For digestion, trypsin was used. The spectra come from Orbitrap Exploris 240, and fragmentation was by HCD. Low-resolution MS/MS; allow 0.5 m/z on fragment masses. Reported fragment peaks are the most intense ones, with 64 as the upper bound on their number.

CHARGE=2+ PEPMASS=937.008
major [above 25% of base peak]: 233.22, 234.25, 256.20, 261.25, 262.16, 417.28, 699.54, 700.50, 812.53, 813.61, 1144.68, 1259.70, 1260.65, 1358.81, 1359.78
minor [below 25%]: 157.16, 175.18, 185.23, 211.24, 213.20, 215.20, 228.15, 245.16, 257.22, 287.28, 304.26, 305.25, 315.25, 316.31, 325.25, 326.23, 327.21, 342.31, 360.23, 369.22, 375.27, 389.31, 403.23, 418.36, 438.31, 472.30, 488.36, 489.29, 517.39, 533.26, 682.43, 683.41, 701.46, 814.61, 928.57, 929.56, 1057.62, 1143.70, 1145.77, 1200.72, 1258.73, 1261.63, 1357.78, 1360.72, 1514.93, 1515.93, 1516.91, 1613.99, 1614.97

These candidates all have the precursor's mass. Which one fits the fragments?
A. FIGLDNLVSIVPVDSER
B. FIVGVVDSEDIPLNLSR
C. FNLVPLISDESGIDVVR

B, FIVGVVDSEDIPLNLSR. How many b and y ions match? 3 for A, 12 for B and 5 for C.

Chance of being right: 99%
Fragment annotation: y1-H2O 157.16, y1 175.18, a2 233.22, y2-NH3 245.16, b2 261.25, y2 262.16, b3-H2O 342.31, b3 360.23, y3 375.27, a4 389.31, b4 417.28, y4-NH3 472.30, a5 488.36, y4 489.29, y6-NH3 682.43, y6 699.54, y7 812.53, y10 1143.70, y11 1258.73, y12 1357.78